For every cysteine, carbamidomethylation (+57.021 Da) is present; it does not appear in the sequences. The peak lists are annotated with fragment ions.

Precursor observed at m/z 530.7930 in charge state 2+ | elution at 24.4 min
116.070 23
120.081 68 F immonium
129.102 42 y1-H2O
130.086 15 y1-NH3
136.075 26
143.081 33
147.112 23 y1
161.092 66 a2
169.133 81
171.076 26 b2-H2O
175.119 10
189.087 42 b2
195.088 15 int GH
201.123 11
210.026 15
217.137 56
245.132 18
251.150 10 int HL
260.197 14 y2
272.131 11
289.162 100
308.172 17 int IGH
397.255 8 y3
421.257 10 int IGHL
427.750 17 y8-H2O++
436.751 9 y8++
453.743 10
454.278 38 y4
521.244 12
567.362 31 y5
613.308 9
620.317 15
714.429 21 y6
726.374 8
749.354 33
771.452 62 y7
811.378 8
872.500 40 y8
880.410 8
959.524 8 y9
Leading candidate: TSTGFIGHLK (confidence 99%)
Error: +0.1 ppm
Backbone bonds with an ion: 9 of 9
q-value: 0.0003
Order taken from the database: none

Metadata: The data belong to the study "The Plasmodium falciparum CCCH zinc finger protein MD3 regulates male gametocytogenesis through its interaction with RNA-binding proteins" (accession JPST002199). Conditions of this sample: organism: Plasmodium falciparum. The enzyme used for digestion was trypsin. Ions fragmented via HCD.